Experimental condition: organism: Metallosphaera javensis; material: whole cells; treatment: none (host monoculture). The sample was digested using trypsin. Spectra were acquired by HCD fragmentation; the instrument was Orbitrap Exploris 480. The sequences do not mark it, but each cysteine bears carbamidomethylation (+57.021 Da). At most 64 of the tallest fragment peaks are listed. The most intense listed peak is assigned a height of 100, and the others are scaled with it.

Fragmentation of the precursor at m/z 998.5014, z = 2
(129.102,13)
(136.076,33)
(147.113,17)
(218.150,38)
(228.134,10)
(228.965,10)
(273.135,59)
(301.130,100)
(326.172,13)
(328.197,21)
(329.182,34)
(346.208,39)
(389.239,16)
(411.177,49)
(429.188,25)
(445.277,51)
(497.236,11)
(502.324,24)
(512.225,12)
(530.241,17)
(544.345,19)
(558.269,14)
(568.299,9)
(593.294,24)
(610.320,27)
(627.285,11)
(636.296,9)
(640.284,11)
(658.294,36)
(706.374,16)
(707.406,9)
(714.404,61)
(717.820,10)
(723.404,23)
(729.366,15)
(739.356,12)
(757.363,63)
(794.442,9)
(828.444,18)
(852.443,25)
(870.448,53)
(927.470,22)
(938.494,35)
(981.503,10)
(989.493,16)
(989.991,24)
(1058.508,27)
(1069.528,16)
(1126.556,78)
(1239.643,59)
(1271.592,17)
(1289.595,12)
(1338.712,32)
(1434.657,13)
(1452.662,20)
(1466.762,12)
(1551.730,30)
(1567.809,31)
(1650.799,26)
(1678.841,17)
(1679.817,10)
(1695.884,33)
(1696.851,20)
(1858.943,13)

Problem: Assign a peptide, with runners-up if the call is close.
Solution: HYQTQVLGM(ox)GASYVVQAK (confidence 0.99)

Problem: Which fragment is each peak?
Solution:
147.113	y1
218.150	y2
346.208	y3
445.277	y4
544.345	y5
707.406	y6
794.442	y7
1069.528	y10
1126.556	y11
1239.643	y12
1338.712	y13
1466.762	y14
1567.809	y15
1695.884	y16
1858.943	y17
301.130	b2
429.188	b3
530.241	b4
658.294	b5
757.363	b6
870.448	b7
927.470	b8
1289.595	b12
1452.662	b13
1551.730	b14
1650.799	b15
129.102	y1-H2O
328.197	y3-H2O
329.182	y3-NH3
1678.841	y16-NH3
411.177	b3-H2O
512.225	b4-H2O
640.284	b5-H2O
739.356	b6-H2O
852.443	b7-H2O
1271.592	b12-H2O
636.296	b12-H2O^2+
1434.657	b13-H2O
717.820	b13-H2O^2+
273.135	a2
729.366	a6
989.493	parent-H2O^2+
989.991	parent-NH3^2+
228.134	int(QV)
136.076	Y immonium